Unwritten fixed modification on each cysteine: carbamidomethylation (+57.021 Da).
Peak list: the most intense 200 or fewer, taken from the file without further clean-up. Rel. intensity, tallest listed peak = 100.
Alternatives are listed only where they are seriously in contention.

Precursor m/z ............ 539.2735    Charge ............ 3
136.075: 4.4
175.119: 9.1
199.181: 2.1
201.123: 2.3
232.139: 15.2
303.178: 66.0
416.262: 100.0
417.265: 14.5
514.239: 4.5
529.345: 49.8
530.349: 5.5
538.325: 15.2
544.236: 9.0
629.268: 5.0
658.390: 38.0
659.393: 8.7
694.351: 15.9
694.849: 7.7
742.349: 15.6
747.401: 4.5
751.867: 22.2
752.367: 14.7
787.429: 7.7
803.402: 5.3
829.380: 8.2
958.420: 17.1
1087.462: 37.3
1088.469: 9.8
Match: LDGRGQDSEEIIAGR (99%)
Monoisotopic mass: 1614.7962 Da | Error: +1.6 ppm | Bonds covered: 10 of 14 | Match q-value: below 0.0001 | From protein: Guanylate kinase (gmk, Q88C87) | Location: 135-149 | Species: Pseudomonas putida | Stretches of unproven order: G3-D7
Annotation:
y1	175.119
y2	232.139
y3	303.178
y4	416.262
y5	529.345
y6	658.390
y7	787.429
y13++	694.351
y14++	751.867
b7	742.349
b8	829.380
b9	958.420
b10	1087.462
b10++	544.236
a2	201.123
y4 isotope	417.265
y5 isotope	530.349
y6 isotope	659.393
y13++ isotope	694.849
y14++ isotope	752.367
b10 isotope	1088.469

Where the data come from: Organism(s): Pseudomonas putida KT2440. Sample details: strain: PaW85 (KT2440 isogenic); material: whole cells; genotype: wild type; medium: M9 glucose + casamino acids; time: mid-log phase. Enzyme: trypsin. Acquired on LTQ Orbitrap XL.